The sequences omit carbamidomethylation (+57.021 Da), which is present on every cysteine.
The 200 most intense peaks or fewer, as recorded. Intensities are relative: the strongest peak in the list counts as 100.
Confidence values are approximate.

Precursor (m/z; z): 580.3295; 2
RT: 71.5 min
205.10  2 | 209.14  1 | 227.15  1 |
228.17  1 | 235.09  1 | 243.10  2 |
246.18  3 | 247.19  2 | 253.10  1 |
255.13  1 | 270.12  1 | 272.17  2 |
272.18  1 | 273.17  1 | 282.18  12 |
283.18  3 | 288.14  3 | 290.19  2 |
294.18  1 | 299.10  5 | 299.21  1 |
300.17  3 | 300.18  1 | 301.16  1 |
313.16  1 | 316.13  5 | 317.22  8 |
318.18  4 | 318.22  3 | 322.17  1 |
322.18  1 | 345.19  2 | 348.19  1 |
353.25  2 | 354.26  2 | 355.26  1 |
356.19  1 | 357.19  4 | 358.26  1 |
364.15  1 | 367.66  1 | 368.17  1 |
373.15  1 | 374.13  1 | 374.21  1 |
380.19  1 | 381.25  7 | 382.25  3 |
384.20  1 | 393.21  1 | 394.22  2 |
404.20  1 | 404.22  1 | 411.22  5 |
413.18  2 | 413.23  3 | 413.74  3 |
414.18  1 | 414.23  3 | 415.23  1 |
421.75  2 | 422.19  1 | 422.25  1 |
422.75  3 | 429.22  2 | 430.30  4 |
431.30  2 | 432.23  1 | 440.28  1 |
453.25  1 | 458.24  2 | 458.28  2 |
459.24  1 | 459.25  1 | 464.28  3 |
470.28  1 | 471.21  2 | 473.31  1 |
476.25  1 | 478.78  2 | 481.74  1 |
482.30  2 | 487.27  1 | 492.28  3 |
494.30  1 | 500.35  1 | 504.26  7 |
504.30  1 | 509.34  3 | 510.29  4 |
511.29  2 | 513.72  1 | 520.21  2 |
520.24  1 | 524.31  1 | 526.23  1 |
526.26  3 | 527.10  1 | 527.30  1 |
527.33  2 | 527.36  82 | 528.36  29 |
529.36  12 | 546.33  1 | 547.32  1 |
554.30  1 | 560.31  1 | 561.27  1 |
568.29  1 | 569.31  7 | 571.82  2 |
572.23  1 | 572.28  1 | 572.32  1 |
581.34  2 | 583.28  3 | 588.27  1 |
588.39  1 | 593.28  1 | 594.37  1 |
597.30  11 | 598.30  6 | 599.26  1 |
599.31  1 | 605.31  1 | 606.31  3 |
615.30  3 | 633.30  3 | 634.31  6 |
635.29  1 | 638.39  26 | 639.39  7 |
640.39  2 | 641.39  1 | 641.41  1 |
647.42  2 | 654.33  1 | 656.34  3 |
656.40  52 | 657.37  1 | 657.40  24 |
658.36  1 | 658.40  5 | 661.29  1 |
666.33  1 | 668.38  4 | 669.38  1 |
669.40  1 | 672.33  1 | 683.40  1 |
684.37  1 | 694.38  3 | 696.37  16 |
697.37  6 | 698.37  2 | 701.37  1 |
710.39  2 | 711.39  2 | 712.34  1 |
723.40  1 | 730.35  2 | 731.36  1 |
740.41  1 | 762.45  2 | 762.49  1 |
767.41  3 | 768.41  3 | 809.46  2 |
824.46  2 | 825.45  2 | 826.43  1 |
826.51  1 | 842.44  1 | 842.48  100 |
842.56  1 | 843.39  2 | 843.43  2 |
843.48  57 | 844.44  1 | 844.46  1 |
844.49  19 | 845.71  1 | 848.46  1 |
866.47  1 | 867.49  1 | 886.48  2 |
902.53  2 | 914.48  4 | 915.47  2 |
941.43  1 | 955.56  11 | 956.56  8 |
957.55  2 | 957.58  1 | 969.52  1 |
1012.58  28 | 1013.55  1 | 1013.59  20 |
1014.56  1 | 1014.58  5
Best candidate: FGIWEPIAVK (confident)
Modifications: none
Theoretical neutral mass: 1158.6437 Da
Observed mass: 1158.644 Da
Residues the ladder does not order: none
What each peak is:
* 205.10 = b2
* 246.18 = y2
* 282.18 = internal-PIA
* 283.18 = internal-PIA iso1
* 288.14 = internal-WE-28
* 290.19 = a3
* 299.21 = y3-18
* 300.17 = b3-18
* 316.13 = internal-WE
* 317.22 = y3
* 318.18 = b3
* 318.22 = y3 iso1
* 357.19 = internal-GIW
* 381.25 = internal-PIAV
* 382.25 = internal-PIAV iso1
* 411.22 = internal-EPIA
* 413.18 = internal-WEP
* 413.23 = y7-17^2
* 421.75 = y7^2
* 422.25 = y7^2 iso1
* 430.30 = y4
* 431.30 = y4 iso1
* 504.26 = b4
* 527.36 = y5
* 528.36 = y5 iso1
* 529.36 = y5 iso2
* 571.82 = parent-17^2
* 605.31 = a5
* 615.30 = b5-18
* 633.30 = b5
* 638.39 = y6-18
* 639.39 = y6-18 iso1
* 640.39 = y6-18 iso2
* 641.39 = y6-18 iso3
* 656.40 = y6
* 657.40 = y6 iso1
* 658.40 = y6 iso2
* 712.34 = b6-18
* 730.35 = b6
* 731.36 = b6 iso1
* 824.46 = y7-18
* 825.45 = y7-17
* 842.48 = y7
* 843.43 = b7
* 886.48 = a8
* 914.48 = b8
* 915.47 = b8 iso1
* 955.56 = y8
* 956.56 = y8 iso1
* 1012.58 = y9
* 1013.55 = b9
* 1013.59 = y9 iso1
* 1014.56 = b9 iso1
* 1014.58 = y9 iso2

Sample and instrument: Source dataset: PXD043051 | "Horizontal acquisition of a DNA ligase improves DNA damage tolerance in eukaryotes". Sample: Adineta vaga. Conditions of this sample: material: whole animal soluble protein extract. Protein digestion was performed with trypsin. For these measurements the instrument was timsTOF Pro.